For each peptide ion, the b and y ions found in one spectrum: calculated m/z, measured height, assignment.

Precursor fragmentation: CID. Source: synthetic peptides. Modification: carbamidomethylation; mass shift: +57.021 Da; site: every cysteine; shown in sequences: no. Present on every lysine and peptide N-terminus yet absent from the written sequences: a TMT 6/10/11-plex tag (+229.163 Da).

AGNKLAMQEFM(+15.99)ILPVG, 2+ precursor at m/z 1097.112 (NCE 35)
961.536 [100] = b13^2
904.994 [58] = b12^2
848.452 [25] = b11^2
1059.596 [8] = b15^2
774.934 [5] = b10^2
701.400 [3] = b9^2
942.614 [2] = b5
1013.651 [2] = b6
1922.064 [2] = b13
636.879 [1] = b8^2
1010.062 [1] = b14^2
1144.691 [1] = b7
1401.792 [1] = b9
1548.861 [1] = b10

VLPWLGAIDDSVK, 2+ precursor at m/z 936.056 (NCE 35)
1429.789 [100] = y11
562.376 [78] = y3
442.323 [68] = b2
1033.573 [52] = y8
677.403 [45] = y4
1309.735 [40] = b10
329.239 [38] = b1
838.539 [31] = b5
1194.708 [28] = b9
376.276 [23] = y1
725.455 [20] = b4
792.430 [19] = y5
1146.657 [19] = y9
1542.873 [17] = y12
771.940 [16] = y12^2
905.514 [15] = y6
1079.682 [10] = b8
895.560 [9] = b6
715.398 [8] = y11^2
966.597 [8] = b7
976.551 [8] = y7
1332.736 [7] = y10
1495.836 [7] = b12
475.344 [6] = y2
539.375 [3] = b3
1396.767 [3] = b11

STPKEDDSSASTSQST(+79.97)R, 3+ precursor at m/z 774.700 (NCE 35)
616.332 [100] = b7^2
558.819 [68] = b6^2
725.770 [29] = y13^2
515.303 [23] = b3
738.883 [19] = b10^2
1091.437 [19] = y10
940.468 [11] = b14^2
703.364 [9] = b9^2
501.305 [8] = b5^2
1206.463 [8] = y11
759.303 [7] = y6
1074.491 [7] = b16^2
659.848 [6] = b8^2
832.923 [6] = b12^2
904.399 [5] = y14^2
952.925 [5] = y15^2
418.250 [4] = b2
603.735 [4] = y11^2
876.439 [4] = b13^2
317.202 [3] = b1
658.256 [3] = y5
782.399 [3] = b11^2
917.372 [3] = y8
983.984 [3] = b15^2
1003.449 [3] = y16^2
436.784 [2] = b4^2
443.165 [2] = y3
502.706 [2] = y9^2
571.224 [2] = y4
661.249 [2] = y12^2
846.335 [2] = y7
1001.603 [2] = b5
1004.404 [2] = y9
459.190 [1] = y8^2
546.222 [1] = y10^2
1116.630 [1] = b6
1231.657 [1] = b7
1321.490 [1] = y12

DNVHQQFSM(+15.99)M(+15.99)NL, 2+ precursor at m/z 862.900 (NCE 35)
797.353 [100] = b11^2
823.426 [62] = b5
695.367 [46] = b4
1098.553 [46] = b7
951.485 [38] = b6
740.332 [27] = b10^2
774.316 [19] = y6
558.308 [15] = b3
1167.492 [15] = y9
627.248 [12] = y5
666.814 [12] = b9^2
1030.433 [12] = y8
1185.585 [12] = b8
345.197 [8] = b1
393.180 [8] = y3
459.240 [8] = b2
902.375 [8] = y7
1332.620 [8] = b9
476.246 [4] = b6^2
540.216 [4] = y4
549.780 [4] = b7^2
584.250 [4] = y9^2
593.296 [4] = b8^2

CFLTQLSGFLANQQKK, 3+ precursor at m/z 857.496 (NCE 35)
1091.143 [100] = y15^2
376.276 [93] = y1
789.972 [89] = y10^2
1098.106 [81] = b15^2
846.514 [78] = y11^2
879.460 [74] = b5
746.456 [70] = y9^2
992.544 [70] = b6
1017.609 [70] = y14^2
650.353 [63] = b3
751.401 [59] = b4
961.067 [59] = y13^2
1174.731 [59] = y6
733.534 [56] = y2
587.869 [44] = y6^2
1103.694 [44] = y5
537.269 [41] = b2
910.543 [41] = y12^2
552.351 [33] = y5^2
989.651 [33] = y4
1079.576 [33] = b7
717.945 [30] = y8^2
1136.597 [30] = b8
390.201 [26] = b1
1283.666 [26] = b9
431.300 [22] = y3^2
495.329 [22] = y4^2
644.411 [22] = y7^2
861.592 [22] = y3
1467.787 [22] = b11
1396.750 [19] = b10
1287.815 [15] = y7
1578.937 [15] = y10
367.270 [11] = y2^2
1491.905 [11] = y9
1434.883 [7] = y8
1581.830 [7] = b12